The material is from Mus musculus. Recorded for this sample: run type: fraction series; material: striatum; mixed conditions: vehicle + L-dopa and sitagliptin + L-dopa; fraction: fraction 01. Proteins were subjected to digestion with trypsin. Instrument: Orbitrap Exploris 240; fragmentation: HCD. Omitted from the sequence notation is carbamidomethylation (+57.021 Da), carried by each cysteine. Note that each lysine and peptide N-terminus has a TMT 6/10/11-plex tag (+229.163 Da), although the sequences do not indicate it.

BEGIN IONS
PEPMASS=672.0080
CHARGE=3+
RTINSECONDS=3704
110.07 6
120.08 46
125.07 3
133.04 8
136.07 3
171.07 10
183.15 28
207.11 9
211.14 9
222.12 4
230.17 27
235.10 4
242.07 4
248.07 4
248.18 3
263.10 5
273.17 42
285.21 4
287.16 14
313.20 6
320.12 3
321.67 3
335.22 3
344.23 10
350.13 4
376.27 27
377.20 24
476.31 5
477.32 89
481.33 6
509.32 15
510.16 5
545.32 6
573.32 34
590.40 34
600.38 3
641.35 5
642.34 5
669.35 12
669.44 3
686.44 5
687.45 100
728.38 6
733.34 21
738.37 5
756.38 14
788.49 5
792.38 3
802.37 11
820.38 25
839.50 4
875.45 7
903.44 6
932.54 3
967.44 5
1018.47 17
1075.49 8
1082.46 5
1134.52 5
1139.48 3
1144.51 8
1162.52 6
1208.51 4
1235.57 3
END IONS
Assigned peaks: 376.27 y1 +K, 477.32 y2 +T, 590.40 y3 +I, 687.45 y4 +P, 344.23 y4^2, 788.49 y5 +T, 932.54 y7 +GS, 377.20 b1 +M[+15.9949], 573.32 b3 +PV, 733.34 b4 +C, 820.38 b5 +S, 967.44 b6 +F, 1082.46 b7 +N[+0.9840], 1139.48 b8 +G, 669.44 y4-H2O, 335.22 y4-H2O^2, 509.32 b3-CH4SO, 669.35 b4-CH4SO, 756.38 b5-CH4SO, 802.37 b5-H2O, 903.44 b6-CH4SO, 1018.47 b7-CH4SO, 1075.49 b8-CH4SO, 1162.52 b9-CH4SO, 1208.51 b9-H2O, 545.32 a3, 792.38 a5, 183.15 internal-PI-CO, 207.11 internal-SF-CO, 211.14 internal-PI, 235.10 internal-SF, 248.07 internal-CS, 263.10 internal-FN[+0.9840], 320.12 internal-FN[+0.9840]G, 350.13 internal-SFN[+0.9840], 510.16 internal-CSFN[+0.9840], 120.08 F immonium, 133.04 C(cam) immonium, 230.17 cleaved tag
Peptide candidates:
1. M[+15.9949]PVCSFN[+0.9840]GSTPITK [almost certain]
Modifications: oxidation on M1 and deamidation on N7; Chemical formula: C82[13C]8H146N18[15N]2O27S2; Protein: Reticulon-3 (Rtn3, Q9ES97); Residues: 373-386; Protein's organism: Mus musculus; Order not shown by the fragments: P2-V3